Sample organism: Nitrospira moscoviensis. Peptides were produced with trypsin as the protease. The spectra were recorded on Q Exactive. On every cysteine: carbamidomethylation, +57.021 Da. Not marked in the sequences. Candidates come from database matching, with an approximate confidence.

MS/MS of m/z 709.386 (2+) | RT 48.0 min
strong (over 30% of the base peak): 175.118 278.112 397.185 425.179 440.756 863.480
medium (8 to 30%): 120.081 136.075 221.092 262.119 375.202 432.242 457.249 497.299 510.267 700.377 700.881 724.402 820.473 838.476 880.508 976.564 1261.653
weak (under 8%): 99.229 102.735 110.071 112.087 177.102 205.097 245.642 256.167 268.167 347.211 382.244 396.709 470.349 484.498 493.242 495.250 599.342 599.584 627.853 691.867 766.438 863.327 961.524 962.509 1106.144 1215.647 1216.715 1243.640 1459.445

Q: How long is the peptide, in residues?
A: Residue count: 13.

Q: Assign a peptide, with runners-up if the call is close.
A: YGGFIPGIRPGQR
Conf.: 0.99

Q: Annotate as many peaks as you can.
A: 863.480 is y_8-NH3, 397.185 is a_4, 278.112 is b_3, 175.118 is y_1, 425.179 is b_4, 440.756 is y_8²⁺, 457.249 is y_4, 880.508 is y_8, 432.242 is y_8-NH3²⁺, 136.075 is imm. Y, 120.081 is imm. F, 221.092 is b_2, 262.119 is internal GGF, 700.881 is precursor-H2O²⁺+i, 497.299 is y_9²⁺, 976.564 is y_9-NH3, 700.377 is precursor-H2O²⁺, 375.202 is internal GGFI, 112.087 is imm. R-NH3, 1243.640 is b_12, 961.524 is b_9, 627.853 is y_12²⁺, 177.102 is internal GF-CO, 599.342 is y_11²⁺, 205.097 is internal GF

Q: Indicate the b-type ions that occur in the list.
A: b2, b3, b4, b9 and b12.

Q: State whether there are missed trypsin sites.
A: No missed cleavages.

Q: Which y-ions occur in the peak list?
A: y1, y4, y8, y9, y11 and y12.

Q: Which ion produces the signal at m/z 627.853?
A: For m/z 627.853, the assignment is y_12²⁺: the last 12 residues (GGFIPGIRPGQR), charge 2+.